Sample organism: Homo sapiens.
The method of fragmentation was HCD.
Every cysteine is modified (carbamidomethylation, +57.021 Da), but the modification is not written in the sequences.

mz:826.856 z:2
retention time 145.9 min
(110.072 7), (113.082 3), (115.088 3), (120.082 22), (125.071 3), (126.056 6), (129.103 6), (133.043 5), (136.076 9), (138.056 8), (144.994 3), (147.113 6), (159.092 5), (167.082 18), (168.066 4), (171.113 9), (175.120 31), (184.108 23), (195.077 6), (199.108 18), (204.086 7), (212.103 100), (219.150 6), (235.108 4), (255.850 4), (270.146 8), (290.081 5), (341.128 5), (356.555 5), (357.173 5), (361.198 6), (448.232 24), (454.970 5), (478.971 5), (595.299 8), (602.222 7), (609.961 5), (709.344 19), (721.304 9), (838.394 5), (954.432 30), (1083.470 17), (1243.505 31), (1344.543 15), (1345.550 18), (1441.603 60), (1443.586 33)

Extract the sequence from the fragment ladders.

A neutral mass of 1651.697 Da follows from the precursor at m/z 826.856 with charge 2+.

y series, reading in from the C-terminus, initial value water plus a proton (19.018):
y1 175.120: +156.102 = R
y2 361.198: +186.078 = W
y3 448.232: +87.034 = S
y4 595.299: +147.067 = F
y5 709.344: +114.045 = N
y7 954.432: +245.088 = a gap that could be M + N
y8 1083.470: +129.038 = E
y9 1243.505: +160.035 = C(+57.02)
y10 1344.543: +101.038 = T
y11 1441.603: +97.060 = P
From the last y ion to the intact peptide (MH+): 211.10 = a gap that could be N + P

So far the sequence reads [211.10]PTCE[245.088]NFSWR, with masses in place of the unread parts.

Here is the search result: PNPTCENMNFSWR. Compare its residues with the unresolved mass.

- PN: calculated 211.096, observed 211.10
- NM: calculated 245.083, observed 245.088
Calculated mass 1651.687 Da; observed 1651.697 Da.

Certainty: 99%
Annotated peaks:
| m/z | ion |
|---|---|
| 212.103 | b2 |
| 1441.603 | y11 |
| 1243.505 | y9 |
| 175.120 | y1 |
| 954.432 | y7 |
| 448.232 | y3 |
| 184.108 | a2 |
| 120.082 | imm(F) |
| 709.344 | y5 |
| 1345.550 | y10 isotope |
| 199.108 | PT internal |
| 1083.470 | y8 |
| 1344.543 | y10 |
| 171.113 | PT-CO internal |
| 721.304 | y11 2+ |
| 595.299 | y4 |
| 602.222 | PTCEN internal |
| 361.198 | y2 |
| 195.077 | b2-NH3 |
| 159.092 | imm(W) |
| 290.081 | CE internal |
| 133.043 | imm(C(cam)) |
| 235.108 | FS internal |